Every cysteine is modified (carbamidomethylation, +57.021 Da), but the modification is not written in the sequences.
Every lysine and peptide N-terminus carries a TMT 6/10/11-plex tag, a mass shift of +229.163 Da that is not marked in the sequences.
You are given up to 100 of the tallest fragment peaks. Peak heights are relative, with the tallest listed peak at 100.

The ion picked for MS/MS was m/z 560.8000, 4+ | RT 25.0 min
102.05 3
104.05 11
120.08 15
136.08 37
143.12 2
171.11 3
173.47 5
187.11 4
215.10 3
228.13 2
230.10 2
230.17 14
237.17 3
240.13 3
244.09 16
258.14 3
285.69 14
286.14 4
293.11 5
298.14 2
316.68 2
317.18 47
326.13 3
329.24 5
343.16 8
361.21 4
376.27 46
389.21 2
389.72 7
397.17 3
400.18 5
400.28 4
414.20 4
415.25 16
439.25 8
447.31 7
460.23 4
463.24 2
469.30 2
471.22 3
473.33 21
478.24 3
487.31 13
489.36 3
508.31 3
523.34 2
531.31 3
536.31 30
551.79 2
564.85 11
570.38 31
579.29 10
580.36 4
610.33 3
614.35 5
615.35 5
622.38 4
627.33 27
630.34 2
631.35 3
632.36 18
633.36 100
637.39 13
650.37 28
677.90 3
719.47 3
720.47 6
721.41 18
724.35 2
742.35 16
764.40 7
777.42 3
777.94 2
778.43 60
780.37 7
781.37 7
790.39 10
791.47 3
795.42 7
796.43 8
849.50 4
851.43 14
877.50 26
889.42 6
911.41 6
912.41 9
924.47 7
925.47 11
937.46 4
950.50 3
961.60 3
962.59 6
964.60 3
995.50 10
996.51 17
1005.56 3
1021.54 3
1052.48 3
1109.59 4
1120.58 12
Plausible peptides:
1. VGTYAGVQDVAVSMPCK 99%
Elemental formula: C92[13C]8H164N22[15N]2O29S2; Calculated mass: 2239.1747 Da; Precursor mass error: -1.7 ppm; Matched intensity: 57%; Cleavages seen: 15 of 16; Source protein: L-lactate dehydrogenase (CTHT_0055530, G0SC13); Stretches of unproven order: G2-T3
Assigned peaks: y(1) at 376.27 | y(2) at 536.31 | y(3) at 633.36 | y(3)²⁺ at 317.18 | y(4) at 764.40 | y(5) at 851.43 | y(6) at 950.50 | y(7) at 1021.54 | b(1) at 329.24 | b(3) at 487.31 | b(4) at 650.37 | b(5) at 721.41 | b(6) at 778.43 | b(7) at 877.50 | b(8) at 1005.56 | b(9) at 1120.58 | y(3)-H2O at 615.35 | b(3)-H2O at 469.30 | b(4)-H2O at 632.36 | a(4) at 622.38 | a(7) at 849.50 | internal-VA-CO at 143.12 | internal-VA at 171.11 | internal-VS at 187.11 | internal-DV at 215.10 | internal-VQ at 228.13 | internal-AVS-H2O at 240.13 | internal-QD at 244.09 | internal-AVS at 258.14 | internal-DVA at 286.14 | internal-VQD at 343.16 | internal-GVQD at 400.18 | internal-QDVA at 414.20 | imm. M at 104.05 | imm. Y at 136.08 | intact tag at 230.17
Probably co-isolated: GPFTYEALPPK/3 at m/z 559.99, with y(2) at 473.33 | b(3) at 531.31 | y(3) at 570.38 | b(5) at 795.42 | b(6) at 924.47 | b(7) at 995.50

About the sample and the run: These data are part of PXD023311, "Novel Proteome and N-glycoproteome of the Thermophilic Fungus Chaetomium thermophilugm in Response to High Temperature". Origin (species): Thermochaetoides thermophila. Recorded for this sample: strain: CGMCC 3.17990; material: mycelium; medium: CCM medium; time: 3 days growth; temperature: 30, 50 and 55 °C mixed in one TMT set; fraction: 12. The proteins underwent trypsin digestion. The fragmentation method was HCD, and the measurements were made on Q Exactive Plus.